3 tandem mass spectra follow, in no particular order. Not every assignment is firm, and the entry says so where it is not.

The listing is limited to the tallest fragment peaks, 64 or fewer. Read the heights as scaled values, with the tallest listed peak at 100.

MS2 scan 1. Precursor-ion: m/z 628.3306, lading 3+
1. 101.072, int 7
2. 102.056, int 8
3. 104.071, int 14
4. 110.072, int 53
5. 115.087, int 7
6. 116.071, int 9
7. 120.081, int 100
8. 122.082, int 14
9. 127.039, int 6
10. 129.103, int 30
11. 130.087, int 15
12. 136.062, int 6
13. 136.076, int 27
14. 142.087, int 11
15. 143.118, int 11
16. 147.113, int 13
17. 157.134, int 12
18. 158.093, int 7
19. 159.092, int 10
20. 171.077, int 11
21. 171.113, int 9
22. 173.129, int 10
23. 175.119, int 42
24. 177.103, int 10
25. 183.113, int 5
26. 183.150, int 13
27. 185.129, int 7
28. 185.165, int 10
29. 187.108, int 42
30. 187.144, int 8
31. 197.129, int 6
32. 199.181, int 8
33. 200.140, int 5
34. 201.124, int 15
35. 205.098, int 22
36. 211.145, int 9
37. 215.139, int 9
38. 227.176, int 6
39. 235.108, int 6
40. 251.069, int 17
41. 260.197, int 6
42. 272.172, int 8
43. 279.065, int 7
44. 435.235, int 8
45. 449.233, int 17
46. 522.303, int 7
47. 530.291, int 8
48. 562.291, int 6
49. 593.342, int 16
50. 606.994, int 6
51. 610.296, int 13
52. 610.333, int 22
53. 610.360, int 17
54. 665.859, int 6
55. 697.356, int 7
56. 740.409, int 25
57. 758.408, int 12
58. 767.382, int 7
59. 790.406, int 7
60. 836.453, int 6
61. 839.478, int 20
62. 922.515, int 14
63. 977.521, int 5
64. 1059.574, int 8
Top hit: FGVK(+58.01)NGVHM(+15.99)VFASFIR
Match probability: 0.75
Observed mass: 1881.970 Da
Peak identities: 175.119 is y1, 522.303 is y4, 593.342 is y5, 740.409 is y6, 839.478 is y7, 562.291 is y9++, 697.356 is y12++, 790.406 is y13++, 205.098 is b2, 449.233 is b8++, 158.093 is y1-NH3, 922.515 is y8-CH4SO, 1059.574 is y9-CH4SO, 530.291 is y9-CH4SO++, 758.408 is y13-CH4SO++, 177.103 is a2, 606.994 is prec-CH4SO+++, 110.072 is H immonium, 120.081 is F immonium

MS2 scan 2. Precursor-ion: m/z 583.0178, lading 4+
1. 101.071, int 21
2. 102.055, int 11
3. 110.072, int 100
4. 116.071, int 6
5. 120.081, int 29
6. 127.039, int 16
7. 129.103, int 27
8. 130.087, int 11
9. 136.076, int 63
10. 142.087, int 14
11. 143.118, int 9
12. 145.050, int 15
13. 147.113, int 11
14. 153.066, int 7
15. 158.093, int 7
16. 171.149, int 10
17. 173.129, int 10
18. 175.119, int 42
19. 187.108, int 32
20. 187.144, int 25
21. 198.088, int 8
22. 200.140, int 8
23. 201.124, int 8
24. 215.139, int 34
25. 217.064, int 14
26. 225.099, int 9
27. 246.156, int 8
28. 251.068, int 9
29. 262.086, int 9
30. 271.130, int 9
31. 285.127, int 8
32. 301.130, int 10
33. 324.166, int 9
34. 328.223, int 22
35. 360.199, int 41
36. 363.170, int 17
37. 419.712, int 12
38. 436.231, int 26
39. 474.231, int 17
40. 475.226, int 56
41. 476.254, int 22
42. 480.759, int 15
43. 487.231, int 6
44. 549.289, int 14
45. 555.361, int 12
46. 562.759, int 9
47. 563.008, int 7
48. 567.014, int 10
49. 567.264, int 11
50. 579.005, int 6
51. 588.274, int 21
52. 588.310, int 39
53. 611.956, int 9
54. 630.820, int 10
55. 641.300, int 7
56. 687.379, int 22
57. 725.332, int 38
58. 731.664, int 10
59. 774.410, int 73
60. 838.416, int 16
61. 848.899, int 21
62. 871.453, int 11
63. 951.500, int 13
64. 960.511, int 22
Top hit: M(+15.99)NFSHGSYEYHK(+58.01)SVIDNAR
Match probability: 0.75
Observed mass: 2328.042 Da
Peak identities: 175.119 is y1, 246.156 is y2, 360.199 is y3, 475.226 is y4, 588.310 is y5, 687.379 is y6, 774.410 is y7, 960.511 is y8, 480.759 is y8++, 549.289 is y9++, 630.820 is y10++, 848.899 is y14++, 611.956 is y15+++, 262.086 is b2, 158.093 is y1-NH3, 198.088 is b2-CH4SO, 567.014 is prec-CH4SO++++, 187.108 is int. SV, 225.099 is int. SH, 301.130 is int. YH, 324.166 is int. HK(+58.01), 487.231 is int. YHK(+58.01), 102.055 is E immonium, 110.072 is H immonium, 120.081 is F immonium, 136.076 is Y immonium, 567.264 is prec-CH4SO++++ M+1

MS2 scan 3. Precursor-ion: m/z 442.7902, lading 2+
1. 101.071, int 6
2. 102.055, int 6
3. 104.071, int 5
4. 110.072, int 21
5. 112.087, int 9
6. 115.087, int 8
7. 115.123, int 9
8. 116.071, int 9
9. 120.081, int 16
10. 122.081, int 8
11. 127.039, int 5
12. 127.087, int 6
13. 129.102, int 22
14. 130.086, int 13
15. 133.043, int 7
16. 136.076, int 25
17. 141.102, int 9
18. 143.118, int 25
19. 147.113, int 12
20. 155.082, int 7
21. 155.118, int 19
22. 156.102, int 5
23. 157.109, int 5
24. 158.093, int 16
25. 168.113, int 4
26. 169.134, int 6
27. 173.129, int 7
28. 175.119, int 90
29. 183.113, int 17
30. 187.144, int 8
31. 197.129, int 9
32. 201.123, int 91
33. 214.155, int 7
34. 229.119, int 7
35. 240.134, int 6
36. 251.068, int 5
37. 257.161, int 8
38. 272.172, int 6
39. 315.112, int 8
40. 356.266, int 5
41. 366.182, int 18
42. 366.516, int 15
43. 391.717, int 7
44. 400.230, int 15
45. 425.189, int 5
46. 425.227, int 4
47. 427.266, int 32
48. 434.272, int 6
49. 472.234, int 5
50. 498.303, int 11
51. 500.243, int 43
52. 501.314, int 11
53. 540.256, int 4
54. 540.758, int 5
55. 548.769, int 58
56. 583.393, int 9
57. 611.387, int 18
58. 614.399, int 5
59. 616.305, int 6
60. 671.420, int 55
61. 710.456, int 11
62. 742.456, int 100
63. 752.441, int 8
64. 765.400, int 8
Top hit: K(+14.02)AGLNIVR
Match probability: 0.90
Precursor mass error: +6.2 ppm | Observed mass: 883.566 Da
Peak identities: 175.119 is y1, 501.314 is y4, 614.399 is y5, 671.420 is y6, 742.456 is y7, 214.155 is b2, 498.303 is b5, 611.387 is b6, 710.456 is b7, 157.109 is y1-H2O, 158.093 is y1-NH3, 257.161 is y2-NH3, 197.129 is b2-NH3, 115.123 is a1, 583.393 is a6, 434.272 is prec-NH3++, 112.087 is R-NH3 immonium

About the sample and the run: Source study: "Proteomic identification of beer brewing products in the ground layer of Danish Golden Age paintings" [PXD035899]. Sample details: material: painting ground layer (canvas). Proteolytic enzyme: trypsin. Fragment spectra were generated by HCD and measured on Q Exactive HF.